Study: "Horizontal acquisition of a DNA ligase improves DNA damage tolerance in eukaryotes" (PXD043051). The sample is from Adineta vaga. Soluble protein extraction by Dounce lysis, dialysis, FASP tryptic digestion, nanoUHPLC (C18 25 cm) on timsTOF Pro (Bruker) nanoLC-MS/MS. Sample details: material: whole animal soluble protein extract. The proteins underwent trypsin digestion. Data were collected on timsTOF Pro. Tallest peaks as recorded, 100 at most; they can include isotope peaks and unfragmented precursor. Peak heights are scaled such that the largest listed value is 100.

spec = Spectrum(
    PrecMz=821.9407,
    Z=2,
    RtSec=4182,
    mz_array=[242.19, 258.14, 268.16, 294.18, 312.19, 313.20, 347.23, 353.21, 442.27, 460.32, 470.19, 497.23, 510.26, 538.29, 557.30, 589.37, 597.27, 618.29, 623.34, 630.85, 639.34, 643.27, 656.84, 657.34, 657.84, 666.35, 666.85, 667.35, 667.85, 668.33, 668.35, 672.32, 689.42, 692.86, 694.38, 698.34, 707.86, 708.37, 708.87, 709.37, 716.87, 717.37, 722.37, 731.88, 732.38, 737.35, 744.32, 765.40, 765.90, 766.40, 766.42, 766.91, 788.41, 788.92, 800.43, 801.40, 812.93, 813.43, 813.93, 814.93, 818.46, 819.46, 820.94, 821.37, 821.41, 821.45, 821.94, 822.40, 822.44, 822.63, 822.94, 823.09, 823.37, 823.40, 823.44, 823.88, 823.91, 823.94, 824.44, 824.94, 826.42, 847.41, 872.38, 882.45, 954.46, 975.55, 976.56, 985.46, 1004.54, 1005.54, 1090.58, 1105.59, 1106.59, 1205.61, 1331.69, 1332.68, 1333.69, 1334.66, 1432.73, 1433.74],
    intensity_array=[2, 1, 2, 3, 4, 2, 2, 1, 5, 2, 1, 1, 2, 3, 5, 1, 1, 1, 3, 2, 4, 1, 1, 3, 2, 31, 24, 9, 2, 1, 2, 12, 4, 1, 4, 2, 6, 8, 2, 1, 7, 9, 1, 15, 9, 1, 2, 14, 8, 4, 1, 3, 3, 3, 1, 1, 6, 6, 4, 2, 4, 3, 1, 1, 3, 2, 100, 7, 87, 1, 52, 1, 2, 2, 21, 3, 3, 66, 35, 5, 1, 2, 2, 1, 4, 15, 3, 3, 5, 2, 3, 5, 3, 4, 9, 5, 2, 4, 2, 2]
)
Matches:
1. LPTPETWETQISLK	99%
Calculated mass: 1641.8614 Da
Mass error: +3.3 ppm
Share of listed intensity explained: 60%
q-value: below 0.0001
Precursor neutral mass: 1641.867 Da
Order not shown by the fragments: P4-E5, T9-Q10, S12-K14
Peak identities:
294.18 b(3)-H2O
312.19 b(3)
313.20 b(3) 13C
347.23 y(3)
460.32 y(4)
538.29 b(5)
639.34 b(6)
643.27 int. PETWE
657.34 y(11)-H2O 2+
657.84 y(11)-H2O 2+ 13C
666.35 y(11) 2+
666.85 y(11) 2+ 13C
667.35 y(11) 2+ 13C2
667.85 y(11) 2+ 13C3
689.42 y(6)
707.86 y(12)-H2O 2+
708.37 y(12)-H2O 2+ 13C
708.87 y(12)-H2O 2+ 13C2
709.37 y(12)-H2O 2+ 13C3
716.87 y(12) 2+
717.37 y(12) 2+ 13C
744.32 int. PETWET
765.40 y(13) 2+
812.93 precursor-H2O 2+
813.43 precursor-H2O 2+ 13C
813.93 precursor-H2O 2+ 13C2
818.46 y(7)
819.46 y(7) 13C
821.94 precursor 2+
822.44 precursor 2+ 13C
822.94 precursor 2+ 13C2
954.46 b(8)
1004.54 y(8)
1005.54 y(8) 13C
1105.59 y(9)
1106.59 y(9) 13C
1331.69 y(11)
1332.68 y(11) 13C
1333.69 y(11) 13C2
1432.73 y(12)
1433.74 y(12) 13C